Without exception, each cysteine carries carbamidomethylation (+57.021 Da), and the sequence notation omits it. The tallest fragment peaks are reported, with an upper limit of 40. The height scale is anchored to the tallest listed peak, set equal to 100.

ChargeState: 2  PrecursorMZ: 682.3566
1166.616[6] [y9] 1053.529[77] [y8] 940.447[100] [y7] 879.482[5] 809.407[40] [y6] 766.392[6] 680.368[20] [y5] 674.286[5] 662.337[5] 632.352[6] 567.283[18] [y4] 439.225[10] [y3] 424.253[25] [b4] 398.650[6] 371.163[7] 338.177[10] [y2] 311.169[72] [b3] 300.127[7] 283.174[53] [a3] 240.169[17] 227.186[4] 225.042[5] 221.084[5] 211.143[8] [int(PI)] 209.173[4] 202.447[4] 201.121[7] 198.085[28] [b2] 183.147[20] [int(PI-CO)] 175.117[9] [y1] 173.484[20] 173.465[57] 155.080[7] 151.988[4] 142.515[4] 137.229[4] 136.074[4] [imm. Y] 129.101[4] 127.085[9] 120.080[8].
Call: (carb)-GPILMELQTYR
Certainty: 90%
Other possibilities: none close
PTMs: carbamylation on the N-terminus | Theoretical neutral mass: 1362.6966 Da | Explained intensity: 71% | Cleavages seen: 9 of 10 | Measured neutral mass: 1362.699 Da

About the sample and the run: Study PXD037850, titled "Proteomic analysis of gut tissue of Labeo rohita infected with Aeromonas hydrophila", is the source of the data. Sample species: Labeo rohita. The protease here was trypsin. Fragmentation by HCD; spectra measured on Orbitrap Fusion.